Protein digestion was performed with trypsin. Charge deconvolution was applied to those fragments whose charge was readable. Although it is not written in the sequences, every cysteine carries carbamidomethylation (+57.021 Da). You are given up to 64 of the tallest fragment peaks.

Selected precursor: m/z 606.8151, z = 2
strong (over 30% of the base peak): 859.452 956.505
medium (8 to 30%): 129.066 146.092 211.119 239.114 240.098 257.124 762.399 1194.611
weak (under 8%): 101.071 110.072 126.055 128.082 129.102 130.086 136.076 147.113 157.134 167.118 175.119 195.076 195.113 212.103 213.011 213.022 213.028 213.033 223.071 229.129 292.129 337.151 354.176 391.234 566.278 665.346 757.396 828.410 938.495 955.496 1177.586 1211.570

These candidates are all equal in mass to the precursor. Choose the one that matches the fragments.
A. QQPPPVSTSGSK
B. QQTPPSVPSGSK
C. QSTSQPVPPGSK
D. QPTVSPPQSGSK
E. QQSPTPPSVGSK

A, namely QQPPPVSTSGSK. Compare the matched b and y ions: 8 for A, 3 for B, 1 for C, 1 for D and 3 for E.

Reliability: 0.99
Annotated peaks: 147.113 (y1) | 566.278 (y6) | 665.346 (y7) | 762.399 (y8) | 859.452 (y9) | 956.505 (y10) | 257.124 (b2) | 354.176 (b3) | 129.102 (y1-H2O) | 130.086 (y1-NH3) | 938.495 (y10-H2O) | 239.114 (b2-H2O) | 240.098 (b2-NH3) | 337.151 (b3-NH3) | 101.071 (a1) | 229.129 (a2) | 167.118 (internal PP-CO) | 195.113 (internal PP) | 391.234 (internal PPPV)